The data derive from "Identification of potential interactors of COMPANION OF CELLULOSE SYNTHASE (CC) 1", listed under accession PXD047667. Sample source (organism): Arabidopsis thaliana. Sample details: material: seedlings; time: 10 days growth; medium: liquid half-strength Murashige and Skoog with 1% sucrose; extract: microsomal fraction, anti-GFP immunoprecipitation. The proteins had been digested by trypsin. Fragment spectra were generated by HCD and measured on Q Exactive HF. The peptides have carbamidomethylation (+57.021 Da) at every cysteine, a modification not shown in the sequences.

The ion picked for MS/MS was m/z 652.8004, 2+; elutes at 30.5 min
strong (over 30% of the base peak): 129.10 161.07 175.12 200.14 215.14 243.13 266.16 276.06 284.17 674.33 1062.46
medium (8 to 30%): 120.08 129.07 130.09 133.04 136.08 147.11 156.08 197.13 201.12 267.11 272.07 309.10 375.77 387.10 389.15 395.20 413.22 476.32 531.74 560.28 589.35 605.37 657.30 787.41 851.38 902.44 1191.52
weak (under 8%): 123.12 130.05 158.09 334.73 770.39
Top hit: IECDINFEHK 99%
Mods: only the fixed ones | Monoisotopic mass: 1303.5867 Da | Bonds covered: 9 of 9 | Observed mass: 1303.586 Da | Residues whose order the peaks leave open: none
Peak annotations: 120.08 -> imm F, 129.10 -> y1-18, 130.09 -> y1-17, 133.04 -> imm C(cam), 147.11 -> y1, 215.14 -> a2, 243.13 -> b2, 266.16 -> y2-18, 267.11 -> int(EH), 276.06 -> int(CD), 284.17 -> y2, 395.20 -> y3-18, 413.22 -> y3, 531.74 -> y8^2, 560.28 -> y4, 657.30 -> y5-17, 674.33 -> y5, 770.39 -> y6-17, 787.41 -> y6, 902.44 -> y7, 1062.46 -> y8, 1191.52 -> y9